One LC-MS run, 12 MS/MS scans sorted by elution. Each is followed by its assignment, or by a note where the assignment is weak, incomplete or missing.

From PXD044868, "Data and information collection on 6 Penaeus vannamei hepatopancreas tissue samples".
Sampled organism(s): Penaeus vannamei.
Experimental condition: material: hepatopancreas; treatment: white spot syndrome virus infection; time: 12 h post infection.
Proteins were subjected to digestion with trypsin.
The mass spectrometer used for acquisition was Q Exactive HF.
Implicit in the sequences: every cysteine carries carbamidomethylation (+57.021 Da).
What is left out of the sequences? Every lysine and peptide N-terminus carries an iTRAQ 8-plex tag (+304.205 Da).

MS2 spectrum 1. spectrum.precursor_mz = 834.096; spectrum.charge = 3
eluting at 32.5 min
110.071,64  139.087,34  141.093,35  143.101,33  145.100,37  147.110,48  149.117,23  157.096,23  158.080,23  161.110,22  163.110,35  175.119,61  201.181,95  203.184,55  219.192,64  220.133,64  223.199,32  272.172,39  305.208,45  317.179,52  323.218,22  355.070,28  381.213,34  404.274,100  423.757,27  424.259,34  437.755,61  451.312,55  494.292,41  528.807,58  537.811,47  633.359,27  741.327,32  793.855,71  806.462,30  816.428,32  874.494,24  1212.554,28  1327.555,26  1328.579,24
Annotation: 110.071 is immonium H; 175.119 is y1; 317.179 is b3^2; 381.213 is b4^2; 437.755 is b5^2; 494.292 is b6^2; 528.807 is b7-H2O^2; 537.811 is b7^2; 633.359 is b3; 741.327 is y6; 874.494 is b5; 1212.554 is y11; 1327.555 is y12
Sequences that fit:
1. RGDQLLSVN(deam)GVSVEGENHER - 65%
2. RGDQLLSVNGVSVEGENHER with an M+1 precursor - 25%
Protein: Protein lin-7 homolog (C7M84_016094, A0A3R7MN42)
Taxon: Penaeus vannamei

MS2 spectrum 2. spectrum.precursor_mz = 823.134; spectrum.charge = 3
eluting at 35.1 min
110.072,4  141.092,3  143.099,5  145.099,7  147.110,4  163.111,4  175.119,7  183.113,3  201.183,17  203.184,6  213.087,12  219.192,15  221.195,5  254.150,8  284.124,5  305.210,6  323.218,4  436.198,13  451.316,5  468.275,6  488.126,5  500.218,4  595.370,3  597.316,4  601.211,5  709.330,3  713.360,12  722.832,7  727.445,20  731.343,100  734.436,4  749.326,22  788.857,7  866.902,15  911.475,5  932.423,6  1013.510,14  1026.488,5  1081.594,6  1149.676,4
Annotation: 305.210 is tag ion; 451.316 is y1; 468.275 is b1; 595.370 is y3; 597.316 is b2; 727.445 is y8^2; 1013.510 is b6
Sequences that fit:
1. YESLTDPSKIESGK with an M+1 precursor - 80%

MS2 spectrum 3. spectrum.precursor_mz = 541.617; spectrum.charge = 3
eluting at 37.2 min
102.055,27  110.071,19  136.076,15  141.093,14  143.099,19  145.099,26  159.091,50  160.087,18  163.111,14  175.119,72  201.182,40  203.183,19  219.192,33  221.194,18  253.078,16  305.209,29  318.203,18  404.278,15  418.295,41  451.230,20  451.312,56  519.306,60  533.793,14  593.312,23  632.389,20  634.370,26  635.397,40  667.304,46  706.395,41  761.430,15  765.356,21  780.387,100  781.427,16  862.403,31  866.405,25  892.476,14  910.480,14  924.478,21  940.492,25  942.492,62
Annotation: 102.055 is immonium E; 175.119 is y1; 305.209 is tag ion; 404.278 is b1; 519.306 is b2; 632.389 is b3; 761.430 is b4; 765.356 is y7; 862.403 is y8
Sequences that fit:
1. VDLEPGTMDSVR - 99%
Modifications: only the fixed ones
Formula: C61[13C]7H115N18[15N]O24S
Calculated mass: 1621.8288 Da
Explained intensity: 24%
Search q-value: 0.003

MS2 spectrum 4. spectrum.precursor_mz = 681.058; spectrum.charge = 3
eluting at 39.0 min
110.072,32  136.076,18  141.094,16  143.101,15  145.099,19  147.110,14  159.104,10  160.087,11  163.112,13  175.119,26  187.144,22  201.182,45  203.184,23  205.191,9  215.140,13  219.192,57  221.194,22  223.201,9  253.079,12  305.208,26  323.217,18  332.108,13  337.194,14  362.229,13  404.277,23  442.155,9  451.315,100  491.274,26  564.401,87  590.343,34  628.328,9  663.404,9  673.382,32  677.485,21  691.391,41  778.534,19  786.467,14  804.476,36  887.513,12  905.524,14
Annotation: 187.144 is internal-TI-CO; 215.140 is internal-TI; 332.108 is internal-TN(deam)D; 362.229 is b1; 451.315 is y1; 491.274 is b2; 564.401 is y2; 590.343 is b3; 673.382 is b4-H2O; 677.485 is y3; 691.391 is b4; 778.534 is y4; 786.467 is b5-H2O; 804.476 is b5; 887.513 is b6-H2O; 905.524 is b6
Sequences that fit:
1. GEVTITN(deam)DGATILK - 70%
2. GEVTITNDGATILK with an M+1 precursor - 15%
Protein: T-complex protein 1 subunit delta (C7M84_016261, A0A423SNI6)
Taxon: Penaeus vannamei

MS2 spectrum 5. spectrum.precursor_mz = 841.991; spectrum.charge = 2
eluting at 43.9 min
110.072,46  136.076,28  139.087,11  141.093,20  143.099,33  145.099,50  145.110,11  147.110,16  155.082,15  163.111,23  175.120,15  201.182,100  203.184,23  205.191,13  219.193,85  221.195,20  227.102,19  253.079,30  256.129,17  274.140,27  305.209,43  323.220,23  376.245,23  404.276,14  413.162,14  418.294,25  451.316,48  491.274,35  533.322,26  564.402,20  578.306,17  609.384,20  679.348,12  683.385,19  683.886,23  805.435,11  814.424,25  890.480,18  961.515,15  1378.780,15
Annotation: 305.209 is tag ion; 418.294 is b1; 451.316 is y1; 533.322 is b2; 609.384 is y3; 890.480 is b5; 961.515 is b6
Sequences that fit:
1. IDELDAIGTK - 80%

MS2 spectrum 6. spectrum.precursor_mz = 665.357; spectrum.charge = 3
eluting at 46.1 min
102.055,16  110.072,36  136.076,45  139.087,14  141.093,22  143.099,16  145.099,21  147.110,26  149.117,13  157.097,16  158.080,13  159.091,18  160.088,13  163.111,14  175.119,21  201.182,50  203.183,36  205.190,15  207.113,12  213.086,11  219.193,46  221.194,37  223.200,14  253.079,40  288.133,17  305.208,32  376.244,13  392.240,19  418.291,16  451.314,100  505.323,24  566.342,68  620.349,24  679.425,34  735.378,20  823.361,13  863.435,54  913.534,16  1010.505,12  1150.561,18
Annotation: 392.240 is b1; 451.314 is y1; 505.323 is b2; 566.342 is y2; 620.349 is b3; 679.425 is y3; 735.378 is b4; 863.435 is b5; 913.534 is y5; 1010.505 is b6; 1150.561 is b8-H2O
Sequences that fit:
1. SLN(deam)N(deam)QFASFIDK - 98%
Modifications: deamidation on N3 and deamidation on N4
Formula: C76[13C]14H140N20[15N]2O28
Calculated mass: 1993.0618 Da
Explained intensity: 37%
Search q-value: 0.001
Protein: Keratin, type II cytoskeletal 1 (KRT1, P04264)
Taxon: Homo sapiens

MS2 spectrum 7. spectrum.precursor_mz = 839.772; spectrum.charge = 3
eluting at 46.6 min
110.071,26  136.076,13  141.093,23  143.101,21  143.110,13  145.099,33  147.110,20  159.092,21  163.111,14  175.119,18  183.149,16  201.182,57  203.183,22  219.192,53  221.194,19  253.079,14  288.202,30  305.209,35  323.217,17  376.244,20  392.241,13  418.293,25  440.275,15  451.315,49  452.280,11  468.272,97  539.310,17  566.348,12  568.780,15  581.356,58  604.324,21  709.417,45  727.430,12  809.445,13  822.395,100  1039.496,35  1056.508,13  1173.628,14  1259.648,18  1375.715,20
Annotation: 159.092 is immonium W; 451.315 is y1; 452.280 is b1; 539.310 is b2; 566.348 is y2; 809.445 is y4; 1039.496 is b7; 1056.508 is y6
Sequences that fit:
1. FSPSNSN(deam)PIIVSCGWDK - 55%
2. FSPSN(deam)SNPIIVSCGWDK - 30%

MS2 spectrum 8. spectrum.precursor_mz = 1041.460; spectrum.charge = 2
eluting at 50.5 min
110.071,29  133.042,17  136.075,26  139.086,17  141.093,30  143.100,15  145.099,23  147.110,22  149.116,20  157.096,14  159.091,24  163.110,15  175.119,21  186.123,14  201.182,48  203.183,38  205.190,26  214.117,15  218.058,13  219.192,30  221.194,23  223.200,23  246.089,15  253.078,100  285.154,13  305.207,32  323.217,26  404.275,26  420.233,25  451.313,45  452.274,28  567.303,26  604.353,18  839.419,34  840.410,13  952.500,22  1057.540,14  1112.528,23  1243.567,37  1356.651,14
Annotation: 133.042 is immonium C(cam); 452.274 is b1; 567.303 is b2; 839.419 is b5; 952.500 is b6; 1112.528 is b7; 1243.567 is b8; 1356.651 is b9
Sequences that fit:
1. FDTGNLCMITSGCNMG - 85%
Modifications: only the fixed ones
Formula: C77[13C]7H136N23[15N]O29S4
Calculated mass: 2080.8993 Da
Explained intensity: 20%
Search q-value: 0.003
Protein: 40S ribosomal protein S4 (C7M84_008122, A0A3R7MZN0)
Taxon: Penaeus vannamei

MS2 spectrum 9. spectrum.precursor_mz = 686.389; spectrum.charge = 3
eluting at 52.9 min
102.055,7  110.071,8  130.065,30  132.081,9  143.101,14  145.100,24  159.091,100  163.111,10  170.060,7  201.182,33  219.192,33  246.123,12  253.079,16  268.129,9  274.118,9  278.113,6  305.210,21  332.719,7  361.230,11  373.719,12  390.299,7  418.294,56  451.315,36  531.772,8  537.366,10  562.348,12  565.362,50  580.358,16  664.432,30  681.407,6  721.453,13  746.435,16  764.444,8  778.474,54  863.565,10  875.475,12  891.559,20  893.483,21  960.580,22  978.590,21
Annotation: 102.055 is immonium E; 159.091 is immonium W; 246.123 is internal-SW-CO; 274.118 is internal-SW; 305.210 is tag ion; 373.719 is y4-H2O^2; 390.299 is a1; 418.294 is b1; 451.315 is y1; 531.772 is y6-NH3^2; 537.366 is a2; 562.348 is y2-H2O; 565.362 is b2; 580.358 is y2; 664.432 is b3; 681.407 is y3; 721.453 is b4; 746.435 is y4-H2O; 764.444 is y4; 778.474 is b5; 863.565 is a6; 875.475 is y5-H2O; 891.559 is b6; 893.483 is y5; 960.580 is b7-H2O; 978.590 is b7
Sequences that fit:
1. LFVGGLSWET(-h2o)TEK - 85%
Modifications: dehydration on T10
Formula: C82[13C]14H149N21[15N]2O26
Calculated mass: 2056.1455 Da
Explained intensity: 73%
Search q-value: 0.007

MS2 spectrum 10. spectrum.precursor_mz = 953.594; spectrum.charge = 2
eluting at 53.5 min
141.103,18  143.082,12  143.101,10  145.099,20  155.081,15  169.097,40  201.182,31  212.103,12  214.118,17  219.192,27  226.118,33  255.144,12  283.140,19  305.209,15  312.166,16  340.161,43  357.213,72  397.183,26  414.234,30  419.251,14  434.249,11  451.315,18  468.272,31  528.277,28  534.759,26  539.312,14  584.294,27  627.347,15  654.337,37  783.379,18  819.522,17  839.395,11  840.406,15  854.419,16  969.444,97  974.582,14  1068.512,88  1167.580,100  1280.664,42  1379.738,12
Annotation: 419.251 is b1; 451.315 is y1; 819.522 is y5; 974.582 is b6
Sequences that fit:
1. NLTLIDLPGLTK - 50%

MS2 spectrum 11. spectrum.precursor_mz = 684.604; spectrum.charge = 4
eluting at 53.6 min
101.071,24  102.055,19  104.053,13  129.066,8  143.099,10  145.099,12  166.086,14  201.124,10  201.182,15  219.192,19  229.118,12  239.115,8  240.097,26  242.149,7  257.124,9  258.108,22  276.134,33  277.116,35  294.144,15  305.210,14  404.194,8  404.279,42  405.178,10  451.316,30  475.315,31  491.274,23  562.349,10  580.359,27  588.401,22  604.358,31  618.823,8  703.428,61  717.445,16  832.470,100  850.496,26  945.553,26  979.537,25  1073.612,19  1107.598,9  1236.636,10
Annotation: 101.071 is immonium Q; 102.055 is immonium E; 104.053 is immonium M; 305.210 is tag ion; 404.279 is b1; 451.316 is y1; 475.315 is b2; 588.401 is b3; 703.428 is b4; 850.496 is b5; 979.537 is b6
Sequences that fit:
1. VALDFENEM(ox)AQAAASTSLDK - 90%
Modifications: oxidation on M9
Formula: C103[13C]14H191N29[15N]2O41S
Calculated mass: 2734.3945 Da
Explained intensity: 36%
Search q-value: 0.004

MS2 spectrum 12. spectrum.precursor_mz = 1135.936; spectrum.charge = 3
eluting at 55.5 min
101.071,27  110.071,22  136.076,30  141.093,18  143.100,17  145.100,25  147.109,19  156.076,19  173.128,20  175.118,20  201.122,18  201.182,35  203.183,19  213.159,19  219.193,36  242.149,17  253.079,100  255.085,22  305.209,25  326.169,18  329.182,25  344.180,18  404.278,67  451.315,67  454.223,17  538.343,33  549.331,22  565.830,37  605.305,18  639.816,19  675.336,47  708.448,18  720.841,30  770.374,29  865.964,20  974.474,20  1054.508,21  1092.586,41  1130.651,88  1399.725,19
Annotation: 305.209 is tag ion; 451.315 is y1; 538.343 is y2; 549.331 is b2; 708.448 is y4; 1399.725 is y11
Sequences that fit:
1. MITGTSQADCAVLIVAAGTGEFEAGISK - 60%